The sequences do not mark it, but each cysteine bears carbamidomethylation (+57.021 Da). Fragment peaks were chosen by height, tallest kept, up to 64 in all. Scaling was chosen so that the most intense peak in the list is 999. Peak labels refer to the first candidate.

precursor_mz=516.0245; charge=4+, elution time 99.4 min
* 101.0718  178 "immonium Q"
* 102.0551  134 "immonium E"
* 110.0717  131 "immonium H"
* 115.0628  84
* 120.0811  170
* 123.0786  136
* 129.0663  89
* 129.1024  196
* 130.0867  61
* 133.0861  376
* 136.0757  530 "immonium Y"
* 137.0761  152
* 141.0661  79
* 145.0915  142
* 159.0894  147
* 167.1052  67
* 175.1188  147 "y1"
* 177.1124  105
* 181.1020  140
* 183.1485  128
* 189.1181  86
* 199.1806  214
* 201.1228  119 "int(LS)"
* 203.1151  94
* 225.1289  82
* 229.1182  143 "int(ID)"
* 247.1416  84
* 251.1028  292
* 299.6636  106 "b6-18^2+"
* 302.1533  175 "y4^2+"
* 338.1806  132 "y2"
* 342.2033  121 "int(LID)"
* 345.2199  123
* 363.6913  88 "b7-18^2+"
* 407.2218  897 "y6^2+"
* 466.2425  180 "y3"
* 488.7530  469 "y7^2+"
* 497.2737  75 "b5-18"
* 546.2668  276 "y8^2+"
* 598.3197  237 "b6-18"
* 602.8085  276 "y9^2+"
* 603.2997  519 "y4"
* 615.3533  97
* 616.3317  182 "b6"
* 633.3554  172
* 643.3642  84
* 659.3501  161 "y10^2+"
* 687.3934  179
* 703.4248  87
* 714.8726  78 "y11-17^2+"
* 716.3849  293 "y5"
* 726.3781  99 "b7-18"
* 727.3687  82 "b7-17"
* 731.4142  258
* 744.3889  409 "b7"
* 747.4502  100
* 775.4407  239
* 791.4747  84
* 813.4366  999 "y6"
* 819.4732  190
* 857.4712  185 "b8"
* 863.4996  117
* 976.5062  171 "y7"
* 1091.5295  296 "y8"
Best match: KGLSETQLIDYPLHQYR (0.99)
Mods: none | Calculated monoisotopic mass: 2060.0691 Da | Matched intensity: 63% | Bonds covered: 11 of 16 | Protein match: Acyl-coenzyme A oxidase (POX1, P13711) | Location: 370-386 | Species: Saccharomyces cerevisiae | Neutral mass: 2060.069 Da | Order taken from the database: K1-T6

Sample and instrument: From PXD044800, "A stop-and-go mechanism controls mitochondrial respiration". The sample was taken from Saccharomyces cerevisiae. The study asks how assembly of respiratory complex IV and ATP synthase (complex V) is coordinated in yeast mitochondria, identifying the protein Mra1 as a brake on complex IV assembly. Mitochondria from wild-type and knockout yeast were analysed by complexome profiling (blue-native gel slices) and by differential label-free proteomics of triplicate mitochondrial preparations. The sample: material: mitochondria. Enzyme: trypsin. Data acquired on Orbitrap Exploris 480.